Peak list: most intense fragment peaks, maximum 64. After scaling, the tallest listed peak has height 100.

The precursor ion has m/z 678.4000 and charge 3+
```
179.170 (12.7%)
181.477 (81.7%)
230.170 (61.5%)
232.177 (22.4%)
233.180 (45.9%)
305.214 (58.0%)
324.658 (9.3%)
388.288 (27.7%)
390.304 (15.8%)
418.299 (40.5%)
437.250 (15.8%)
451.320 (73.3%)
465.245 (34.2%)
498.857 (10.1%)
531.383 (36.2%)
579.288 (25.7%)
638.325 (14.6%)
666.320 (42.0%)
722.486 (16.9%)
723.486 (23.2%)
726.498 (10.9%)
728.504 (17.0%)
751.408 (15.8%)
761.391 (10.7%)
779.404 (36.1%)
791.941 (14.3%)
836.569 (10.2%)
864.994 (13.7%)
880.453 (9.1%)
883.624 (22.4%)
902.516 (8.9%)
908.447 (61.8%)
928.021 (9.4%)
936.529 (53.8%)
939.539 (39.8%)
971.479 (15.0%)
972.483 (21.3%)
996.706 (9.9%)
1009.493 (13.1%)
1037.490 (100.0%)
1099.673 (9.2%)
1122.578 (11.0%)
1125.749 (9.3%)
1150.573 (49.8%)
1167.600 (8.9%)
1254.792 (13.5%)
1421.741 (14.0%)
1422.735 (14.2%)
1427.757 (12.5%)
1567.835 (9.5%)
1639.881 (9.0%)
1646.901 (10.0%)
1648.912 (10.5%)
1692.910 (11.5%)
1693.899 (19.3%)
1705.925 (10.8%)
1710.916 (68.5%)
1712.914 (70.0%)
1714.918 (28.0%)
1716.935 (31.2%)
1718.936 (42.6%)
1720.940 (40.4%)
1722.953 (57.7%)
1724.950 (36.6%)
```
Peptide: [+304.2071]-NC[+57.0215]SIEEIK[+304.2071]K[+304.2071] [95%] or [+304.2071]-C[+57.0215]NSIEEIK[+304.2071]K[+304.2071] [5%]
The peaks leave doubt about the order of one residue pair.
Modified residues: a TMTpro tag on the N-terminus, carbamidomethylation on C2, a TMTpro tag on K8 and a TMTpro tag on K9 | Molecular formula: C70[13C]21H156N16[15N]6O26S | Precursor error: -1.3 ppm | Matched intensity: 34% | Bond coverage: 7 of 8 | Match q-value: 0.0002 | Source protein: Caspase activity and apoptosis inhibitor 1 (CAAP1, Q9H8G2) | Residues: 169-177 | Species: Homo sapiens | Neutral mass: 2032.178 Da | Residues the ladder does not order: N1-C2
Identified fragments (best match):
```
179.170 (12.7%) none
181.477 (81.7%) none
230.170 (61.5%) none
232.177 (22.4%) none
233.180 (45.9%) none
305.214 (58.0%) whole tag
324.658 (9.3%) none
388.288 (27.7%) none
390.304 (15.8%) none
418.299 (40.5%) none
437.250 (15.8%) none
451.320 (73.3%) y1
465.245 (34.2%) none
498.857 (10.1%) y3++
531.383 (36.2%) none
579.288 (25.7%) b2
638.325 (14.6%) a3
666.320 (42.0%) b3
722.486 (16.9%) none
723.486 (23.2%) none
726.498 (10.9%) none
728.504 (17.0%) none
751.408 (15.8%) a4
761.391 (10.7%) b4-H2O
779.404 (36.1%) b4
791.941 (14.3%) b8++
836.569 (10.2%) none
864.994 (13.7%) none
880.453 (9.1%) a5
883.624 (22.4%) y2
902.516 (8.9%) none
908.447 (61.8%) b5
928.021 (9.4%) none
936.529 (53.8%) none
939.539 (39.8%) none
971.479 (15.0%) none
972.483 (21.3%) none
996.706 (9.9%) y3
1009.493 (13.1%) a6
1037.490 (100.0%) b6
1099.673 (9.2%) none
1122.578 (11.0%) a7
1125.749 (9.3%) y4
1150.573 (49.8%) b7
1167.600 (8.9%) none
1254.792 (13.5%) y5
1421.741 (14.0%) none
1422.735 (14.2%) none
1427.757 (12.5%) none
1567.835 (9.5%) none
1639.881 (9.0%) none
1646.901 (10.0%) none
1648.912 (10.5%) none
1692.910 (11.5%) none
1693.899 (19.3%) none
1705.925 (10.8%) none
1710.916 (68.5%) none
1712.914 (70.0%) none
1714.918 (28.0%) none
1716.935 (31.2%) none
1718.936 (42.6%) none
1720.940 (40.4%) none
1722.953 (57.7%) none
1724.950 (36.6%) none
```

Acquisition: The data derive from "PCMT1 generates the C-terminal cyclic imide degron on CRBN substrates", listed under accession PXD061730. The study's record names Homo sapiens and Mus musculus. Sample conditions: run type: fraction series; material: hippocampus; tmt channels: wild type and Crbn knockout mice (4 each); fraction: 10. Digestion: trypsin. Acquired on Orbitrap Eclipse with HCD.